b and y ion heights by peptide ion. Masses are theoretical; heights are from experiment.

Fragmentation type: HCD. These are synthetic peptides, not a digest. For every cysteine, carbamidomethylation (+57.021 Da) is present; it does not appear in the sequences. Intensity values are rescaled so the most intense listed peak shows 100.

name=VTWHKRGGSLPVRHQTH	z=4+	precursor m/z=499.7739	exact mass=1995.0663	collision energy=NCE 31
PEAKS
  m=129.066 h=1.2 y2++
  m=156.077 h=49.3 y1
  m=201.123 h=15.0 b2
  m=257.124 h=7.4 y2
  m=385.183 h=1.2 y3
  m=404.732 h=1.0 b6++
  m=437.736 h=8.7 y7++
  m=448.913 h=6.1 y12+++
  m=461.754 h=2.6 b8++
  m=491.611 h=18.3 y13+++
  m=492.285 h=7.6 b13+++
  m=494.278 h=1.1 y8++
  m=522.242 h=1.8 y4
  m=524.262 h=1.6 b4
  m=537.298 h=45.1 y14+++
  m=537.971 h=19.2 b14+++
  m=561.812 h=2.8 b10++
  m=566.305 h=0.9 y10++
  m=580.657 h=6.9 b15+++
  m=594.815 h=3.6 y11++
  m=599.324 h=100.0 y15+++
  m=614.340 h=14.0 b16+++
  m=633.007 h=88.5 y16+++
  m=652.357 h=1.0 b5
  m=659.873 h=1.3 b12++
  m=678.343 h=1.3 y5
  m=736.913 h=3.2 y13++
  m=737.923 h=1.9 b13++
  m=777.411 h=1.1 y6
  m=805.443 h=4.5 y14++
  m=806.453 h=1.7 b14++
  m=874.464 h=4.6 y7

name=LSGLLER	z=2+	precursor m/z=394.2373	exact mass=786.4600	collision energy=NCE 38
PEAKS
  m=175.119 h=38.8 y1
  m=201.123 h=11.8 b2
  m=258.145 h=16.1 b3
  m=304.162 h=6.5 y2
  m=371.229 h=2.8 b4
  m=417.246 h=19.3 y3
  m=530.330 h=8.1 y4
  m=587.351 h=62.2 y5
  m=674.383 h=100.0 y6

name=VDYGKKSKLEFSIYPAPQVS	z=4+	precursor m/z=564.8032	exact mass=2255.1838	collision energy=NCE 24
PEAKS
  m=106.050 h=9.1 y1
  m=205.118 h=4.4 y2
  m=215.103 h=0.4 b2
  m=430.230 h=6.1 y4
  m=499.277 h=1.4 b13+++
  m=501.267 h=0.7 y5
  m=553.631 h=4.3 b14+++
  m=565.310 h=100.0 y15+++
  m=585.982 h=3.9 b15+++
  m=598.320 h=10.4 y6
  m=609.661 h=6.3 b16+++
  m=642.012 h=1.8 b17+++
  m=648.353 h=2.6 b11++
  m=684.698 h=3.1 b18+++
  m=691.869 h=4.2 b12++
  m=717.721 h=1.5 b19+++
  m=739.898 h=1.8 y13++
  m=748.411 h=24.3 b13++
  m=761.383 h=1.5 y7
  m=829.943 h=10.5 b14++
  m=913.988 h=21.8 b16++
  m=1026.544 h=3.9 b18++

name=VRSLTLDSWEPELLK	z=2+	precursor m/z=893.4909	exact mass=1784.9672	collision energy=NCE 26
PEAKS
  m=147.113 h=31.2 y1
  m=256.177 h=3.0 b2
  m=260.197 h=27.0 y2
  m=373.281 h=14.7 y3
  m=594.306 h=9.5 b10++
  m=599.376 h=75.8 y5
  m=642.833 h=4.1 b11++
  m=670.425 h=6.5 b6
  m=707.354 h=22.5 b12++
  m=728.419 h=4.9 y6
  m=763.896 h=23.3 b13++
  m=785.452 h=50.8 b7
  m=820.438 h=11.4 b14++
  m=872.484 h=12.2 b8
  m=1001.530 h=39.4 y8
  m=1058.563 h=14.2 b9
  m=1116.557 h=6.9 y9
  m=1187.605 h=100.0 b10
  m=1229.641 h=3.7 y10
  m=1284.658 h=4.1 b11
  m=1330.689 h=3.0 y11
  m=1413.701 h=32.4 b12
  m=1526.785 h=31.7 b13
  m=1530.805 h=5.8 y13
  m=1639.869 h=25.3 b14

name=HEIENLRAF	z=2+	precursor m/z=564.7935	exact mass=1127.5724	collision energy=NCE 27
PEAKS
  m=166.086 h=1.8 y1
  m=237.123 h=2.2 y2
  m=267.109 h=72.8 b2
  m=380.193 h=11.9 b3
  m=393.224 h=3.3 y3
  m=446.735 h=12.6 b7++
  m=482.254 h=6.8 b8++
  m=496.264 h=0.8 y8++
  m=506.309 h=3.2 y4
  m=509.235 h=5.2 b4
  m=620.352 h=10.0 y5
  m=623.278 h=2.5 b5
  m=736.362 h=2.4 b6
  m=749.394 h=28.0 y6
  m=862.478 h=100.0 y7
  m=991.521 h=59.9 y8

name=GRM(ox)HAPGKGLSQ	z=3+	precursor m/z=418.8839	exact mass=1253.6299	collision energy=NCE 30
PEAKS
  m=147.076 h=36.9 y1
  m=214.130 h=2.5 b2
  m=234.108 h=16.8 y2
  m=249.616 h=100.0 b4++
  m=285.134 h=60.4 b5++
  m=333.661 h=2.3 b6++
  m=343.695 h=55.8 y7++
  m=361.165 h=3.7 b3
  m=362.171 h=3.2 b7++
  m=379.214 h=3.4 y8++
  m=404.214 h=2.4 y4
  m=426.219 h=4.6 b8++
  m=454.730 h=11.4 b9++
  m=498.224 h=85.1 b4
  m=511.272 h=4.6 b10++
  m=532.309 h=8.1 y5
  m=554.788 h=5.4 b11++
  m=569.261 h=32.3 b5
  m=589.330 h=17.3 y6
  m=686.383 h=99.1 y7
  m=757.420 h=3.5 y8

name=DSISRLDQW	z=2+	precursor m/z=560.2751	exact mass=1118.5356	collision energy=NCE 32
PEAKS
  m=203.066 h=23.2 b2
  m=205.097 h=44.7 y1
  m=333.156 h=4.9 y2
  m=394.201 h=0.5 b7++
  m=403.182 h=2.5 b4
  m=448.183 h=1.3 y3
  m=458.230 h=0.6 b8++
  m=459.246 h=2.0 y7++
  m=559.283 h=20.0 b5
  m=561.267 h=0.8 y4
  m=672.367 h=16.6 b6
  m=717.368 h=10.2 y5
  m=787.394 h=100.0 b7
  m=804.400 h=91.7 y6
  m=915.453 h=64.7 b8
  m=917.484 h=28.4 y7
  m=1004.516 h=0.9 y8

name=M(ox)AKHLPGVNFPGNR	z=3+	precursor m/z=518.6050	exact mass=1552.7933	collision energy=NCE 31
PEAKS
  m=175.119 h=17.8 y1
  m=219.080 h=2.2 b2
  m=222.122 h=15.6 y4++
  m=346.183 h=9.5 y3
  m=376.200 h=15.6 b7++
  m=425.734 h=10.6 b8++
  m=443.236 h=100.0 y4
  m=479.249 h=23.3 y9++
  m=482.755 h=22.1 b9++
  m=484.234 h=3.9 b4
  m=556.289 h=10.6 b10++
  m=590.305 h=23.1 y5
  m=597.318 h=30.8 b5
  m=704.347 h=46.2 y6
  m=751.392 h=3.2 b7
  m=850.460 h=3.7 b8
  m=860.437 h=13.0 y8
  m=957.490 h=4.0 y9

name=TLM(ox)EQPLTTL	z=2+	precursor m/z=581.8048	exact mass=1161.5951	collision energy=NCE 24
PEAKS
  m=132.102 h=25.3 y1
  m=215.139 h=27.5 b2
  m=233.150 h=100.0 y2
  m=334.197 h=27.0 y3
  m=362.174 h=12.5 b3
  m=491.217 h=6.8 b4
  m=544.334 h=89.4 y5
  m=619.276 h=69.1 b5
  m=716.328 h=5.9 b6
  m=829.412 h=36.5 b7
  m=930.460 h=37.8 b8
  m=1031.508 h=8.5 b9

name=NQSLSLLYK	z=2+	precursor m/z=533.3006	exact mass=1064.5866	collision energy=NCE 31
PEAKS
  m=147.113 h=30.6 y1
  m=243.109 h=39.5 b2
  m=310.176 h=51.0 y2
  m=330.141 h=5.7 b3
  m=412.250 h=28.5 y7++
  m=423.260 h=32.7 y3
  m=443.225 h=1.2 b4
  m=476.279 h=1.6 y8++
  m=536.344 h=14.2 y4
  m=623.376 h=44.4 y5
  m=643.341 h=1.1 b6
  m=736.460 h=37.0 y6
  m=823.492 h=100.0 y7
  m=951.551 h=2.0 y8

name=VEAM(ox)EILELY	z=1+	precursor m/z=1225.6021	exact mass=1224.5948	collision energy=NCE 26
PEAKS
  m=300.155 h=5.0 b3
  m=447.191 h=15.4 b4
  m=576.233 h=55.2 b5
  m=689.317 h=100.0 b6
  m=802.401 h=59.6 b7
  m=931.444 h=70.0 b8
  m=1044.528 h=25.1 b9